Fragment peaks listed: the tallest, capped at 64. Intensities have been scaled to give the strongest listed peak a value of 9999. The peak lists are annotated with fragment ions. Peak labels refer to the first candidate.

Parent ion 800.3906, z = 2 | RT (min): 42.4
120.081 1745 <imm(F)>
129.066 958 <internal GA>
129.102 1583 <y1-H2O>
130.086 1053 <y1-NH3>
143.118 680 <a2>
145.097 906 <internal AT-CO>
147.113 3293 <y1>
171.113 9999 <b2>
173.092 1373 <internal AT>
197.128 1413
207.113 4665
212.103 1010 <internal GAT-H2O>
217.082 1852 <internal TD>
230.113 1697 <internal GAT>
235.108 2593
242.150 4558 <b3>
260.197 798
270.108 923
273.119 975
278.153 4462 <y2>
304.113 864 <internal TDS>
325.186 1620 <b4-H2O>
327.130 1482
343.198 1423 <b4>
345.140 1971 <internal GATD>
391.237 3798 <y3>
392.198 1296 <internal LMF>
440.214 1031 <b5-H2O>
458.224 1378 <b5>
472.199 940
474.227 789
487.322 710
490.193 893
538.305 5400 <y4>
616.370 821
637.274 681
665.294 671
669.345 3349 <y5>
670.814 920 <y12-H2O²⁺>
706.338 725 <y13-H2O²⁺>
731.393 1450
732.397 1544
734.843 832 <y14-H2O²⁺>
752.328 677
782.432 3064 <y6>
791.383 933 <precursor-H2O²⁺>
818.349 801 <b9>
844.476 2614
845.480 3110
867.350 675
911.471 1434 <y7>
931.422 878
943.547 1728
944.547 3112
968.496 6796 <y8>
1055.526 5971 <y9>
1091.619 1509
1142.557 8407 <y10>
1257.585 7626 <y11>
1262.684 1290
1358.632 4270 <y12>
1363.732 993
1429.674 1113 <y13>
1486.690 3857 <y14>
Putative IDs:
  IGATDSSGELMFLMK 0.99
Formula: C69H114N16O23S2
Monoisotopic mass: 1598.7684 Da
Precursor mass error: -1.1 ppm
Cleavages seen: 14 of 14
Precursor neutral mass: 1598.767 Da
Order not shown by the fragments: none

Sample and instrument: The sample was prepared from Homo sapiens. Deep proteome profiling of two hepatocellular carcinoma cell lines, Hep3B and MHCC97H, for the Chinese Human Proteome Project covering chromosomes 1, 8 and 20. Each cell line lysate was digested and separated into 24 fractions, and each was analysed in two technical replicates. The sample: run type: fraction series; strain: Hep3B; material: cells; health: hepatocellular carcinoma; method: Q Exactive, data-dependent LC-MS/MS; fraction: fraction 10. Precursors were fragmented using HCD.